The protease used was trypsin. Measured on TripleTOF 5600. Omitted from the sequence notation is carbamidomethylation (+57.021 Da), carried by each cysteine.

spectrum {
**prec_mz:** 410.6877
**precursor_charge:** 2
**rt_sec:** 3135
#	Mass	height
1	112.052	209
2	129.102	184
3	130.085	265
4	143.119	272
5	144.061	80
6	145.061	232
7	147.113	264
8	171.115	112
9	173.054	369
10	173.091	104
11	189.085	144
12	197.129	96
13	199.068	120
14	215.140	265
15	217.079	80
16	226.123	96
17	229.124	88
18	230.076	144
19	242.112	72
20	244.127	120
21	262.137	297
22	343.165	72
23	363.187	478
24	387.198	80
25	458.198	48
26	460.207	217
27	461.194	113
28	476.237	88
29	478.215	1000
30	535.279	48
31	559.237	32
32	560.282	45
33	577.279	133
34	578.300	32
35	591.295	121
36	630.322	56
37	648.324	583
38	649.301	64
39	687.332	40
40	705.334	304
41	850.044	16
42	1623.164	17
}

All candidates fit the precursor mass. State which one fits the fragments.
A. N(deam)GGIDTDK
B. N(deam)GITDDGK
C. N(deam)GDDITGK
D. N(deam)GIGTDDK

Answer: A

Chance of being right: 0.99
Peaks accounted for:
ion	m/z
y1	147.113
y2	262.137
y3	363.187
y4	478.215
y5	591.295
y6	648.324
y7	705.334
b2	173.054
b3	230.076
b4	343.165
b6	559.237
y1-H2O	129.102
y1-NH3	130.085
y2-H2O	244.127
y4-H2O	460.207
y4-NH3	461.194
y6-H2O	630.322
y7-H2O	687.332
a2	145.061
internal GI-CO	143.119
internal GI	171.115